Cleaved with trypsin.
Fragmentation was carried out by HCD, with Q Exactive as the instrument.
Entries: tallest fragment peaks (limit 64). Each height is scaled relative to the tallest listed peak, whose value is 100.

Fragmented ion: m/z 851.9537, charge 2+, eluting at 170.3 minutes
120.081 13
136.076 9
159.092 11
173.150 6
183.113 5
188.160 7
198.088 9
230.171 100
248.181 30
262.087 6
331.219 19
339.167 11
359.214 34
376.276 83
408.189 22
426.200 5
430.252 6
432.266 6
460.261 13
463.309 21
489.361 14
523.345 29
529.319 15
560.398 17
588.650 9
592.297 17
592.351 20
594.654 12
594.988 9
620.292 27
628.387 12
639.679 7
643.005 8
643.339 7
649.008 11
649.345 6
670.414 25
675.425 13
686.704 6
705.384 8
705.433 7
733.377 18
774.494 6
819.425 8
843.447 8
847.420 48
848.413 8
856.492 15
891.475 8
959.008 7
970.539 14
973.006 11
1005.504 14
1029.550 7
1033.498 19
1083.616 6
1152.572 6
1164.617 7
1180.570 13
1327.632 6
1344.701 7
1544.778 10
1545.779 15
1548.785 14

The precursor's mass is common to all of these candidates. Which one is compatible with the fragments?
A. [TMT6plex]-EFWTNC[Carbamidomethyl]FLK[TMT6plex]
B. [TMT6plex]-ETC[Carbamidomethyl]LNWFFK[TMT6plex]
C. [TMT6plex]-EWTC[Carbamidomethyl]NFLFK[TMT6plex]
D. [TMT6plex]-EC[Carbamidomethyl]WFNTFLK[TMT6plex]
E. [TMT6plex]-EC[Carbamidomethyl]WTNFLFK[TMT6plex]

B - [TMT6plex]-ETC[Carbamidomethyl]LNWFFK[TMT6plex].

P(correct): 99%
Matched peaks: Imm-F = 120.081, Imm-W = 159.092, cleaved tag = 230.171, TC[Carbamidomethyl] internal = 262.087, a1 = 331.219, b1 = 359.214, y1 = 376.276, a2 = 432.266, b2 = 460.261, y2 = 523.345, a3 = 592.297, b3 = 620.292, y3 = 670.414, a4 = 705.384, b4 = 733.377, a5 = 819.425, precursor-NH3 2+ = 843.447, b5 = 847.420, y4 = 856.492, y5 = 970.539, a6 = 1005.504, b6 = 1033.498, y6 = 1083.616, a7 = 1152.572, b7 = 1180.570, b8 = 1327.632, y8 = 1344.701